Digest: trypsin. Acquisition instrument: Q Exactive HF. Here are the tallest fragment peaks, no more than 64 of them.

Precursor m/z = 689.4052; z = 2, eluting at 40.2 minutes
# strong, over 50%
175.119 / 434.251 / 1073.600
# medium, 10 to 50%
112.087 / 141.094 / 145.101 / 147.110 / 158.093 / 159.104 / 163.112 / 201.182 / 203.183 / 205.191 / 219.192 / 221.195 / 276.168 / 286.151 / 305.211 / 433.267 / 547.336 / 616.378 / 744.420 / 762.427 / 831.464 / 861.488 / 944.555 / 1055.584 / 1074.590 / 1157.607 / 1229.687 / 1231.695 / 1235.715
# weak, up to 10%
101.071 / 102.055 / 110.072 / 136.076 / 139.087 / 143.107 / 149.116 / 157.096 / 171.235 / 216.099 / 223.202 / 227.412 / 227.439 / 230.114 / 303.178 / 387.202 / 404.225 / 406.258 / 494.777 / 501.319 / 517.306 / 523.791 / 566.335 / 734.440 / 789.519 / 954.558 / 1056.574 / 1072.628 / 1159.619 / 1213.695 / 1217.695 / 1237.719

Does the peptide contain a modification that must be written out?
Yep: an iTRAQ 8-plex tag on the N-terminus.

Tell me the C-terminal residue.
Arginine, symbol R.

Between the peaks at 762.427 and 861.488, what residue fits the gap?
The gap amounts to 99.061; the matching residue is valine (V) at residue mass 99.068.

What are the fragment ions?
- 175.119: y1 +R
- 303.178: y2 +Q
- 404.225: y3 +T
- 517.306: y4 +L
- 616.378: y5 +V
- 831.464: y7 +SQ
- 944.555: y8 +L
- 434.251: b1 +[iTRAQ8plex]-E
- 547.336: b2 +L
- 762.427: b4 +SQ
- 861.488: b5 +V
- 158.093: y1-NH3
- 286.151: y2-NH3
- 387.202: y3-NH3
- 744.420: b4-H2O
- 406.258: a1
- 101.071: immonium Q
- 102.055: immonium E
- 112.087: immonium R-NH3
- 305.211: intact tag

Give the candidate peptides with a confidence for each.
{"[iTRAQ8plex]-ELSQVLTQR": "99%"}